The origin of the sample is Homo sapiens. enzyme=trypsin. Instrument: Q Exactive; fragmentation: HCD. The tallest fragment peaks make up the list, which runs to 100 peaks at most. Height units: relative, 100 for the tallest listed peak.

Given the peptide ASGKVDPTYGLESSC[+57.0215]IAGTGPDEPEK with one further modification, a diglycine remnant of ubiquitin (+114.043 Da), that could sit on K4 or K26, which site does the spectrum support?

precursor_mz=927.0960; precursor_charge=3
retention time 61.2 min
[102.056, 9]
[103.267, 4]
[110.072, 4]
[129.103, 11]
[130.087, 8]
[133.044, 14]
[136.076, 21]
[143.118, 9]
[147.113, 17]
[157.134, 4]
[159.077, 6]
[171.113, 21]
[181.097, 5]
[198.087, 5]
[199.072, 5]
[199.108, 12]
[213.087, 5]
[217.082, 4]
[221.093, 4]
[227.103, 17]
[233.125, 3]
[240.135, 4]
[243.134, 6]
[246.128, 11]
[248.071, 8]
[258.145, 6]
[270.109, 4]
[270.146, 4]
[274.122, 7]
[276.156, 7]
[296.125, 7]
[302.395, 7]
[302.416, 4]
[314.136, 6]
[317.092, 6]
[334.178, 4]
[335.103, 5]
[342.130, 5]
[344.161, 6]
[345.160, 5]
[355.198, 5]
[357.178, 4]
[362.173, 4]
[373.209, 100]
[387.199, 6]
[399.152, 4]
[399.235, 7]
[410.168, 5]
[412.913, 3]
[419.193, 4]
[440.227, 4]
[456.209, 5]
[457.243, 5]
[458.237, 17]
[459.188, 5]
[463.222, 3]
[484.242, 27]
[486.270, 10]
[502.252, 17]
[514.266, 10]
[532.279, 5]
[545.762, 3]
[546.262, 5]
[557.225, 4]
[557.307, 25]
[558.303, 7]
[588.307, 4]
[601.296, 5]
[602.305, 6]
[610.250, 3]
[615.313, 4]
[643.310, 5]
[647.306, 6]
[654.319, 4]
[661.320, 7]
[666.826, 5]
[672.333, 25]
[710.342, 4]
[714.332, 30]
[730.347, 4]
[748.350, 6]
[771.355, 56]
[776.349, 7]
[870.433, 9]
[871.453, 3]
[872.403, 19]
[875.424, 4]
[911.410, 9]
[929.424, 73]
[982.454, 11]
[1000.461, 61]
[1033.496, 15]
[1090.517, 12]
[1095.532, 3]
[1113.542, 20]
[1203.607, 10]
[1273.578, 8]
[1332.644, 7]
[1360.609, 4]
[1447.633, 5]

Localized to K4: ASGK[+114.0429]VDPTYGLESSC[+57.0215]IAGTGPDEPEK. Evidence: y3 at 373.209, y9 at 929.424 and y10 at 1000.461. Fits K4. Does not fit K26.

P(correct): 99%
Identified fragments: 102.056 [Imm-E] | 129.103 [y1-H2O] | 130.087 [y1-NH3] | 133.044 [Imm-C(cam)] | 136.076 [Imm-Y] | 143.118 [GL-CO internal] | 147.113 [y1] | 159.077 [b2] | 171.113 [GL internal] | 181.097 [PT-H2O internal] | 198.087 [b3-H2O] | 199.072 [ES-H2O internal] | 199.108 [PT internal] | 213.087 [DP internal] | 217.082 [ES internal] | 221.093 [YG internal] | 227.103 [EP internal] | 243.134 [LE internal] | 246.128 [C[+57.0215]I-CO internal] | 248.071 [SC[+57.0215] internal] | 258.145 [y2-H2O] | 270.109 [GPD internal] | 274.122 [C[+57.0215]I internal] | 276.156 [y2] | 296.125 [DPT-H2O internal] | 314.136 [DPT internal] | 317.092 [SSC[+57.0215]-H2O internal] | 334.178 [YGL internal] | 335.103 [SSC[+57.0215] internal] | 342.130 [PDE internal] | 344.161 [PTY-H2O internal] | 345.160 [C[+57.0215]IA internal] | 355.198 [y3-H2O] | 362.173 [PTY internal] | 373.209 [y3] | 387.199 [SGK[+114.0429] internal] | 399.152 [GPDE internal] | 399.235 [GK[+114.0429]V internal] | 419.193 [PTYG internal] | 440.227 [b4-H2O] | 456.209 [y9-H2O++] | 457.243 [K[+114.0429]VD internal] | 458.237 [b4] | 463.222 [YGLE internal] | 484.242 [y4-H2O] | 486.270 [SGK[+114.0429]V internal] | 502.252 [y4] | 514.266 [GK[+114.0429]VD internal] | 532.279 [PTYGL internal] | 545.762 [b10++] | 557.307 [b5] | 602.305 [b11++] | 654.319 [b6-H2O] | 661.320 [PTYGLE internal] | 666.826 [b12++] | 672.333 [b6] | 710.342 [b13++] | 714.332 [y6] | 771.355 [y7] | 870.433 [b8] | 872.403 [y8] | 911.410 [y9-H2O] | 929.424 [y9] | 982.454 [y10-H2O] | 1000.461 [y10] | 1033.496 [b9] | 1090.517 [b10] | 1095.532 [y11-H2O] | 1113.542 [y11] | 1203.607 [b11] | 1273.578 [y12] | 1332.644 [b12] | 1360.609 [y13] | 1447.633 [y14]